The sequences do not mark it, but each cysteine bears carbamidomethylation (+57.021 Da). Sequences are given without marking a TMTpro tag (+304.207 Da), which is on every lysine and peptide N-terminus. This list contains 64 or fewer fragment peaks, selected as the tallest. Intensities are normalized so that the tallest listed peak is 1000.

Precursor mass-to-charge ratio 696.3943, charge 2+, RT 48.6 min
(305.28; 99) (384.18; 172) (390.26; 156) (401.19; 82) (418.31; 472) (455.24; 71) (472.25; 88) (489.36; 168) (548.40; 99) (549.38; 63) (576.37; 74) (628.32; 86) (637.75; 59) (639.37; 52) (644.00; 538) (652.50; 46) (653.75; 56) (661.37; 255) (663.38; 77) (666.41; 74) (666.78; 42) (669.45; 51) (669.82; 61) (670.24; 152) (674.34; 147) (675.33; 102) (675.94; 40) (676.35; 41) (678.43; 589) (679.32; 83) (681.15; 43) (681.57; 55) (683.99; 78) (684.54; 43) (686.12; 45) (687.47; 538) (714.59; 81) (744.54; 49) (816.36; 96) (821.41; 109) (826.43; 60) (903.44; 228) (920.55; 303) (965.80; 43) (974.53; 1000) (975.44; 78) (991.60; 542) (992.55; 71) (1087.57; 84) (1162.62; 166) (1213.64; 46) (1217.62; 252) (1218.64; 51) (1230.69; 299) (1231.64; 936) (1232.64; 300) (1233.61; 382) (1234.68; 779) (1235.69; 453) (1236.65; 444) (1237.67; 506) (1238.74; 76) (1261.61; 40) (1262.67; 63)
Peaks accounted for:
401.19,y3 +PER
472.25,y4 +A
628.32,y6 +GV
816.36,y8 +ST
903.44,y9 +S
974.53,y10 +A
418.31,b1 +I
489.36,b2 +A
576.37,b3 +S
663.38,b4 +S
821.41,b6 +TG
920.55,b7 +V
991.60,b8 +A
1217.62,b10 +PE
384.18,y3-NH3
455.24,y4-NH3
390.26,a1
548.40,a3
687.47,prec-H2O++
975.44,y10 M+1
992.55,b8 M+1
1218.64,b10 M+1
Top hit: IASSTGVAPER (prob. 99%)
Modifications: only the fixed ones
Elemental formula: C53[13C]7H103N15[15N]2O20
Monoisotopic mass: 1390.7741 Da
Error: -0.0 ppm
Matched intensity: 39%
Cleavages seen: 9 of 10
Protein: Multifunctional fusion protein (mtnB, A0A291Q4R2)
Location: 180-190
Neutral mass: 1390.774 Da
Order taken from the database: P9-E10

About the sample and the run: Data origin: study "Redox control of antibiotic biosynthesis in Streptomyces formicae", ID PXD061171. Sampled organism(s): Streptomyces formicae. Recorded for this sample: material: whole-cell biomass; medium: SFM agar; time: 5 days growth. Cleaved with trypsin. Fragmentation: CID; instrument: Orbitrap Eclipse. Fragment m/z values are accurate only to about 0.5.